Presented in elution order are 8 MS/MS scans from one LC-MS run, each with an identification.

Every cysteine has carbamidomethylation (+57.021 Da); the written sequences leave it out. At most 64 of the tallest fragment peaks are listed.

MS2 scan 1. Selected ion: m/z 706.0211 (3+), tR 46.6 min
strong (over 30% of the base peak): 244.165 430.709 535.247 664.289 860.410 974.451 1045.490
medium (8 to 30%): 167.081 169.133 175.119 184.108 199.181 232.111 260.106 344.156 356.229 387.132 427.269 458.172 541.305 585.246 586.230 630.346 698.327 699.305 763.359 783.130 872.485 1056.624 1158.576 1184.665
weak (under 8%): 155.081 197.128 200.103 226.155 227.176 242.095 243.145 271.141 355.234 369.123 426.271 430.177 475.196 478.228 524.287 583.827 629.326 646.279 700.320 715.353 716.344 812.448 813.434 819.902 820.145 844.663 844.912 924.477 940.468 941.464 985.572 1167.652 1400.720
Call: QMSGAQIK[GG]IANPVEGSTDR (confidence 99%)
Fragment assignments: 169.133 (internal PV-CO), 175.119 (y1), 197.128 (internal PV), 200.103 (internal AQ), 232.111 (a2), 242.095 (b2-H2O), 260.106 (b2), 344.156 (internal SGAQ), 356.229 (internal IK[GG]), 387.132 (b4-NH3), 427.269 (internal K[GG]IA), 430.709 (y8++), 458.172 (b5-NH3), 475.196 (b5), 478.228 (y4), 535.247 (y5), 541.305 (internal K[GG]IAN), 585.246 (b6-H2O), 586.230 (b6-NH3), 646.279 (y6-H2O), 664.289 (y6), 698.327 (b7-H2O), 716.344 (b7), 763.359 (y7), 860.410 (y8), 940.468 (b8-H2O), 974.451 (y9), 1045.490 (y10), 1158.576 (y11), 1400.720 (y12)

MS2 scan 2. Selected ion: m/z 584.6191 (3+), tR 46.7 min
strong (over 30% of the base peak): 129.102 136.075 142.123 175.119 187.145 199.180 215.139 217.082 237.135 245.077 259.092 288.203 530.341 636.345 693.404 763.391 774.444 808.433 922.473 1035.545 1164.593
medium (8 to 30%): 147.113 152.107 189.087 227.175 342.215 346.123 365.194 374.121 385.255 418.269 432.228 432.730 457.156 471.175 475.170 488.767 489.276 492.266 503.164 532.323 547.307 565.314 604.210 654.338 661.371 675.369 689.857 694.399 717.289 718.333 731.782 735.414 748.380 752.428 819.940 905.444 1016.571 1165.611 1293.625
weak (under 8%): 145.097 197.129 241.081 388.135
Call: ITDEEELNDYK[GG]LR (confidence 99%)
Fragment assignments: 136.075 (immonium Y), 175.119 (y1), 187.145 (a2), 189.087 (internal TD-CO), 197.129 (b2-H2O), 215.139 (b2), 217.082 (internal TD), 241.081 (internal EE-H2O), 245.077 (internal DE), 259.092 (internal EE), 288.203 (y2), 346.123 (internal TDE), 374.121 (internal DEE), 388.135 (internal EEE), 475.170 (internal TDEE), 503.164 (internal DEEE), 530.341 (y3), 693.404 (y4), 717.289 (b6), 808.433 (y5), 905.444 (y6-NH3), 922.473 (y6), 1035.545 (y7), 1164.593 (y8), 1293.625 (y9)

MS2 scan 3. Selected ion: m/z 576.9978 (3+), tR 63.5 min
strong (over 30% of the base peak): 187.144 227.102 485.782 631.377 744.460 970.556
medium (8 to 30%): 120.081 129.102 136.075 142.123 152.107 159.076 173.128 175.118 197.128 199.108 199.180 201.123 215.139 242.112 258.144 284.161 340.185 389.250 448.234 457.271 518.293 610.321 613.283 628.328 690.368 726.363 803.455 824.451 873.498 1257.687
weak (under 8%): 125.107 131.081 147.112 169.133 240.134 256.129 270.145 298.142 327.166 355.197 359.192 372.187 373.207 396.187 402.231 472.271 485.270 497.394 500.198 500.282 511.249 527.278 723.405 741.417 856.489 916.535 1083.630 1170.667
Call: LTSAVSSLPELLEK[GG]K (confidence 99%)
Fragment assignments: 129.102 (y1-H2O), 131.081 (internal SA-CO), 147.112 (y1), 159.076 (internal SA), 173.128 (internal SL-CO), 187.144 (a2), 197.128 (b2-H2O), 199.108 (internal PE-CO), 201.123 (internal SL), 215.139 (b2), 227.102 (internal PE), 240.134 (internal SAV-H2O), 258.144 (internal SAV), 284.161 (b3-H2O), 340.185 (internal LPE), 355.197 (b4-H2O), 359.192 (internal TSAV), 372.187 (internal EK[GG]), 373.207 (b4), 389.250 (y2), 472.271 (b5), 485.270 (internal LEK[GG]), 485.782 (y7++), 500.282 (y3-H2O), 518.293 (y3), 628.328 (b7-H2O), 631.377 (y4), 741.417 (b8-H2O), 744.460 (y5), 824.451 (internal PELLEK[GG]), 873.498 (y6), 970.556 (y7), 1083.630 (y8), 1170.667 (y9)

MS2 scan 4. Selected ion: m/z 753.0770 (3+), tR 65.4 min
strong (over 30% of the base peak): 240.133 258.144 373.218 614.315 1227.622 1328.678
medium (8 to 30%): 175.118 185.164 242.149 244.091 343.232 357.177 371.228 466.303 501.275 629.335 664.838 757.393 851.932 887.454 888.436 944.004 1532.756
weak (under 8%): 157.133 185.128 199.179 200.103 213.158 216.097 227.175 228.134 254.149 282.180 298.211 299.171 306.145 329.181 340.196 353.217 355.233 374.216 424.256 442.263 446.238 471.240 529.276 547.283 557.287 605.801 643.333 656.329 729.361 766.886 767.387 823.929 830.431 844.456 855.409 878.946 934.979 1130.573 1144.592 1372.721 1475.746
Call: ASVILAGLGFTPK[GG]MQQQPTR (confidence 99%)
Fragment assignments: 157.133 (internal LA-CO), 175.118 (y1), 185.128 (internal LA), 185.164 (internal VI-CO), 199.179 (internal IL-CO), 213.158 (internal VI), 227.175 (internal IL), 228.134 (internal GLG), 240.133 (b3-H2O), 242.149 (internal LAG), 258.144 (b3), 298.211 (internal ILA), 299.171 (internal AGLG), 306.145 (internal GFT), 340.196 (internal PK[GG]), 343.232 (a4), 353.217 (b4-H2O), 355.233 (internal ILAG), 371.228 (b4), 373.218 (y3), 466.303 (b5-H2O), 471.240 (internal PK[GG]M), 501.275 (y4), 605.801 (y9-NH3++), 614.315 (y9++), 629.335 (y5), 656.329 (y10-NH3++), 664.838 (y10++), 729.361 (y11-H2O++), 757.393 (y6), 766.886 (y12++), 767.387 (y12++ isotope), 851.932 (y14++), 855.409 (internal PK[GG]MQQQ), 878.946 (y15-NH3++), 887.454 (y15++), 888.436 (y7), 934.979 (y16-H2O++), 944.004 (y16++), 1130.573 (y8), 1227.622 (y9), 1328.678 (y10), 1475.746 (y11), 1532.756 (y12)

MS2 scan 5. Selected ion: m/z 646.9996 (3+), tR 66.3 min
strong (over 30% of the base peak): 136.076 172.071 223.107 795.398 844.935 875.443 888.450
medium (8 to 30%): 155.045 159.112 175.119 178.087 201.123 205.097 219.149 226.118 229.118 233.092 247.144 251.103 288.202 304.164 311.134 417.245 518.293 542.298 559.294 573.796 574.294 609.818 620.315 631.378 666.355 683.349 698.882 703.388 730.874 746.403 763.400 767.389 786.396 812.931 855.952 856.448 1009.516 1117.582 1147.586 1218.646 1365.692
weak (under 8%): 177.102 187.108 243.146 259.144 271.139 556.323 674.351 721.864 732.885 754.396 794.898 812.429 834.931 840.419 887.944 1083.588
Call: GNVGFVFTK[GG]EDLTEIR (confidence 99%)
Fragment assignments: 155.045 (b2-NH3), 172.071 (b2), 175.119 (y1), 243.146 (a3), 271.139 (b3), 288.202 (y2), 304.164 (internal VGF), 311.134 (b4-NH3), 417.245 (y3), 518.293 (y4), 559.294 (y8++), 574.294 (b6), 609.818 (y9++), 631.378 (y5), 674.351 (y10-H2O++), 683.349 (y10++), 732.885 (y11++), 746.403 (y6), 834.931 (y13++), 875.443 (y7), 1117.582 (y8), 1365.692 (y10)

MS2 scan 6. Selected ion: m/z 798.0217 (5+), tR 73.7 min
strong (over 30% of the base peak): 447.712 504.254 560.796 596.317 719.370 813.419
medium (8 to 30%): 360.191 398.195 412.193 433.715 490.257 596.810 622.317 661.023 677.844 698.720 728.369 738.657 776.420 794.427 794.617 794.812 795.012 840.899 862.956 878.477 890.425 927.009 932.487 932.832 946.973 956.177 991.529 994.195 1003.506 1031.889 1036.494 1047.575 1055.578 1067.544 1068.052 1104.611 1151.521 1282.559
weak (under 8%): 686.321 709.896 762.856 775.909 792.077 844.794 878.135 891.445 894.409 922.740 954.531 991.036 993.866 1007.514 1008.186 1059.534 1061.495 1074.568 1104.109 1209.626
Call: NGQTREHALLAYTLGVKQLIVGVNKMDSTEPPYSQK (confidence 99%)
Fragment assignments: 360.191 (y6++), 412.193 (b7++), 447.712 (b8++), 504.254 (b9++), 560.796 (b10++), 596.317 (b11++), 622.317 (y5), 661.023 (b18+++), 677.844 (b12++), 686.321 (b6), 698.720 (b19+++), 719.370 (y6), 728.369 (b13++), 762.856 (y13++), 775.909 (b14-H2O++), 794.427 (parent-H2O^5), 794.617 (parent-NH3^5), 794.812 (parent-NH3^5 isotope), 795.012 (parent-NH3^5 2nd isotope), 813.419 (b15++), 840.899 (y15++), 862.956 (b16++), 878.135 (y24+++), 890.425 (y16++), 894.409 (b8), 927.009 (b17++), 932.487 (y25+++), 946.973 (y17++), 956.177 (y26+++), 991.036 (b18++), 993.866 (y27+++), 994.195 (y27+++ isotope), 1003.506 (y18++), 1036.494 (y9), 1047.575 (b19++), 1067.544 (y19++), 1068.052 (y19++ isotope), 1104.109 (b20++), 1104.611 (b20++ isotope), 1151.521 (y10), 1209.626 (y22++), 1282.559 (y11)

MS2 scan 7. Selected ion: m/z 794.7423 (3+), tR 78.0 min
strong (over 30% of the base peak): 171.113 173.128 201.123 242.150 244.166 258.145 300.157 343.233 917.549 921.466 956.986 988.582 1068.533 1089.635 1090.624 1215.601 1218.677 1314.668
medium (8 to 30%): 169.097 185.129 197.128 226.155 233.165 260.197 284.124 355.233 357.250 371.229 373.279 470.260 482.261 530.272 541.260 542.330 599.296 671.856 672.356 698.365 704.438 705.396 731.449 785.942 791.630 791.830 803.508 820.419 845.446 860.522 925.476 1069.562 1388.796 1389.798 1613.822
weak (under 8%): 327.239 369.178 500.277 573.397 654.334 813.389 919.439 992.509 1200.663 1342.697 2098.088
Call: GIALDPAMGK[GG]VFFTDYGQIPK (confidence 99%)
Fragment assignments: 171.113 (b2), 226.155 (y2-H2O), 242.150 (b3), 244.166 (y2), 284.124 (internal DPA), 300.157 (internal ALD), 327.239 (a4), 355.233 (b4), 357.250 (y3), 470.260 (b5), 530.272 (internal MGK[GG]V), 542.330 (y5), 599.296 (y10-H2O++), 698.365 (internal PAMGK[GG]V), 705.396 (y6), 820.419 (y7), 921.466 (y8), 956.986 (y16++), 1215.601 (y10), 1314.668 (b12), 1613.822 (y13)

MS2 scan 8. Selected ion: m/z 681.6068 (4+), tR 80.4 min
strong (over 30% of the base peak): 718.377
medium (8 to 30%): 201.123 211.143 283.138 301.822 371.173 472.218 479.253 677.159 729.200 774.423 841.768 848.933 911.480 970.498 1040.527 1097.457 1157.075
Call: SIPICTLK[GG]NFPNAIEHTLQWAR (confidence 90%)
Fragment assignments: 201.123 (b2), 211.143 (internal IP), 283.138 (internal PNA), 371.173 (internal PIC), 472.218 (internal PICT), 479.253 (y12+++), 718.377 (y12++), 774.423 (y6), 841.768 (y20+++), 848.933 (y14++), 911.480 (y7), 1040.527 (y8), 1157.075 (y18++)

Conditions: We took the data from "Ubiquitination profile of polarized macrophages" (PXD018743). Sample origin: Mus musculus. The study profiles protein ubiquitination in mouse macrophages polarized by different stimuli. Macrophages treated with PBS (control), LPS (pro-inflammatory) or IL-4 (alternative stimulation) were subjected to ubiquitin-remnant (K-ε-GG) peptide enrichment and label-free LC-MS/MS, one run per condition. Sample conditions: material: macrophages; treatment: lipopolysaccharide; extract: K-ε-GG ubiquitin remnant peptide enrichment. The enzyme used for digestion was trypsin. Tandem mass spectra were obtained on Q Exactive by means of HCD fragmentation.